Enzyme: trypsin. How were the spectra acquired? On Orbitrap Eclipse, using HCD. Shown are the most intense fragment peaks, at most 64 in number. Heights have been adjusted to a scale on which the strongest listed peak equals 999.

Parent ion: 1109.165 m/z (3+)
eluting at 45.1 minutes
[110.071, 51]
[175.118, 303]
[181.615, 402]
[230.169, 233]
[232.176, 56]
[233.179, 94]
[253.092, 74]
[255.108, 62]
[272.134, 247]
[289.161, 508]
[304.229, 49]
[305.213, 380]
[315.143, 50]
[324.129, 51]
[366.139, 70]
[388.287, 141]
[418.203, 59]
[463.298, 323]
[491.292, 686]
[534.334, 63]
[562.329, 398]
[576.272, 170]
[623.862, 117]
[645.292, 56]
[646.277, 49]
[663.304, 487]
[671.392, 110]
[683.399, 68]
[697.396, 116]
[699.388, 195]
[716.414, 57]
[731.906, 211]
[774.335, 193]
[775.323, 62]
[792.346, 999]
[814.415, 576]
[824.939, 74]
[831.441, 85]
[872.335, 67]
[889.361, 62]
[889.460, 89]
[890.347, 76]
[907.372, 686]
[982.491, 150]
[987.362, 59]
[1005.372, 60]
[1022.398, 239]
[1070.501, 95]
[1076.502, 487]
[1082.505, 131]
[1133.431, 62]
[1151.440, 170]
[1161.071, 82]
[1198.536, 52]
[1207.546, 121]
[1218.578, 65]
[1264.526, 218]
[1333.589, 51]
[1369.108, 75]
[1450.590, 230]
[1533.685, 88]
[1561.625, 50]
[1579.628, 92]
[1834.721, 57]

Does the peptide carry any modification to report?
Yes, a TMTpro tag on the N-terminus, a TMTpro tag on K5 and phosphorylation on S7.

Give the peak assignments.
175.12 = y1; 289.16 = y2; 418.20 = y3; 576.27 = y5; 663.30 = y6; 792.35 = y7; 907.37 = y8; 1022.40 = y9; 1151.44 = y10; 1264.53 = y11; 1450.59 = y13; 1579.63 = y14; 491.29 = b1; 562.33 = b2; 699.39 = b3; 814.42 = b4; 623.86 = b5²⁺; 697.40 = b6²⁺; 272.13 = y2-NH3; 645.29 = y6-H2O; 646.28 = y6-NH3; 774.34 = y7-H2O; 775.32 = y7-NH3; 889.36 = y8-H2O; 890.35 = y8-NH3; 1005.37 = y9-NH3; 1133.43 = y10-H2O; 1561.63 = y14-H2O; 1834.72 = y17-H3PO4; 1207.55 = y19-H3PO4²⁺; 1333.59 = y21-H3PO4²⁺; 1369.11 = y22-H3PO4²⁺; 731.91 = b7-H3PO4²⁺; 824.94 = b9-H3PO4²⁺; 889.46 = b10-H3PO4²⁺; 982.49 = b12-H3PO4²⁺; 1161.07 = b15-H3PO4²⁺; 1218.58 = b16-H3PO4²⁺; 463.30 = a1; 534.33 = a2; 671.39 = a3; 1076.50 = prec-H3PO4³⁺; 253.09 = internal-HD; 324.13 = internal-AHD; 110.07 = imm(H); 305.21 = cleaved tag

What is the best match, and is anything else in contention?
(+304.21)-WAHDK(+304.21)FS(+79.97)GEEGEIEDDESGTENR
Probability correct: 0.99

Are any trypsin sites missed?
It contains 1, located after K5.

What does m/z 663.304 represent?
The annotation at m/z 663.304 is y6, which stands for the last 6 residues (SGTENR), charge 1+.

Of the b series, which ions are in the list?
b1, b2, b3, b4, b5 and b6.

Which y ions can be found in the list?
y1, y2, y3, y5, y6, y7, y8, y9, y10, y11, y13 and y14.